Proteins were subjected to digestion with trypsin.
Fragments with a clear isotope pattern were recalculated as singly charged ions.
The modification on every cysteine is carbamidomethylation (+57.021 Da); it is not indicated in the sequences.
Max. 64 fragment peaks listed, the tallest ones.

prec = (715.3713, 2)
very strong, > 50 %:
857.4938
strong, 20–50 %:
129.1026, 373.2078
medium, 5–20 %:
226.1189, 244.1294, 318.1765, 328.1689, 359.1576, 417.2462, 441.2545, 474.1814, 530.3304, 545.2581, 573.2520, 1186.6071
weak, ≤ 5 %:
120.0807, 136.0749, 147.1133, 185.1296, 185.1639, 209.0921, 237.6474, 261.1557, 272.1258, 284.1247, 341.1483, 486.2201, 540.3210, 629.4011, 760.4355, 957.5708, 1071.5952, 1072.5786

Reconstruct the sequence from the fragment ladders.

Precursor record: m/z 715.3713 | charge 2+ | neutral mass 1428.728 Da.

y ladder, starting at 19.018 for water plus a proton, read from the C-terminus:
y1 147.1133: +128.0955 = K
y2 261.1557: +114.0424 = N
y3 318.1765: +57.0208 = G
y4 417.2462: +99.0697 = V
y5 530.3304: +113.0842 = L/I
y6 629.4011: +99.0707 = V
y7 760.4355: +131.0344 = M
y8 857.4938: +97.0583 = P
y10 1071.5952: +214.1014 = tentatively D + V, order unknown
y11 1186.6071: +115.0119 = D
Spacing between the final y ion and MH+: 243.13 = tentatively D + K, or R + S, order unknown

b-ion ladder, read starting at the N-terminus, from a single proton (1.007):
b2 244.1294: +243.1221 = tentatively D + K, or R + S, order unknown
b3 359.1576: +115.0282 = D
b4 474.1814: +115.0238 = D
b5 573.2520: +99.0706 = V

Partial sequence: [gap 243.1221]DDVPMVLVGNK. Read L as L or I.

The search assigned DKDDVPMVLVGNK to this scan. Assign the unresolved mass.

243.1221: DK, 243.122 by calculation
Calculated mass 1428.728 Da; observed 1428.728 Da.

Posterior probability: 0.99
Fragment ions: 147.1133 [y1]; 261.1557 [y2]; 318.1765 [y3]; 417.2462 [y4]; 530.3304 [y5]; 629.4011 [y6]; 760.4355 [y7]; 857.4938 [y8]; 1071.5952 [y10]; 1186.6071 [y11]; 244.1294 [b2]; 359.1576 [b3]; 474.1814 [b4]; 573.2520 [b5]; 129.1026 [y1-H2O]; 226.1189 [b2-H2O]; 341.1483 [b3-H2O]; 545.2581 [a5]; 328.1689 [int(VPM)]; 441.2545 [int(PMVL)]; 540.3210 [int(PMVLV)]